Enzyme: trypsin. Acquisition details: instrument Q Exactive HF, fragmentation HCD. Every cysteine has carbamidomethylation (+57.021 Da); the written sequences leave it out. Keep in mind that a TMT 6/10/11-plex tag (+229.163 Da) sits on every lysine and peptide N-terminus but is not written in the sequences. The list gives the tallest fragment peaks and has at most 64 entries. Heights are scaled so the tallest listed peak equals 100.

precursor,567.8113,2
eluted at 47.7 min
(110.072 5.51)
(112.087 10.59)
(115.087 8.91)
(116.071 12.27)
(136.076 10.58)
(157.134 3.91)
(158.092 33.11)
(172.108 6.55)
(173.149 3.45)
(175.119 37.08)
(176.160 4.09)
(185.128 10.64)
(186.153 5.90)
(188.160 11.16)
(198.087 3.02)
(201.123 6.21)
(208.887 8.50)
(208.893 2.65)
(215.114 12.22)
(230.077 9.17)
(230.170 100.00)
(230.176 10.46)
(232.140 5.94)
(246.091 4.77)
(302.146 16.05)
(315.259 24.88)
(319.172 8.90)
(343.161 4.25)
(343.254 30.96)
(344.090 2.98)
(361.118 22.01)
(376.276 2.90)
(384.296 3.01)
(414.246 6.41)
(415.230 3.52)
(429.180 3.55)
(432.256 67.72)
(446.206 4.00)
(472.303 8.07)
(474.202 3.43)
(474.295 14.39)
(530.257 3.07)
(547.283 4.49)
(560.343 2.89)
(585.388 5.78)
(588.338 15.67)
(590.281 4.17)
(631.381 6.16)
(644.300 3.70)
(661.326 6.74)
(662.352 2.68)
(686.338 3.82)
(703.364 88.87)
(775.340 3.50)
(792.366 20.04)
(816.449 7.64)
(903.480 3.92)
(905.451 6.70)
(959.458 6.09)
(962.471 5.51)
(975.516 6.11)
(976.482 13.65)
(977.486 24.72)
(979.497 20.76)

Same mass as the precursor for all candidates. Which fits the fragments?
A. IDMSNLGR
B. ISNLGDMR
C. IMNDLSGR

IMNDLSGR, choice C.

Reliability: 99%
Marked peaks:
y1: 175.119
y2: 232.140
y3: 319.172
y4: 432.256
y5: 547.283
y6: 661.326
y7: 792.366
b1: 343.254
b2: 474.295
b3: 588.338
b4: 703.364
b5: 816.449
b6: 903.480
y1-NH3: 158.092
y2-NH3: 215.114
y3-NH3: 302.146
y4-H2O: 414.246
y4-NH3: 415.230
y5-NH3: 530.257
y6-NH3: 644.300
y7-NH3: 775.340
b4-NH3: 686.338
a1: 315.259
a3: 560.343
internal LS: 201.123
internal ND: 230.077
internal MN: 246.091
internal NDL: 343.161
internal MND: 361.118
internal MNDL: 474.202
immonium R-NH3: 112.087
whole tag: 230.170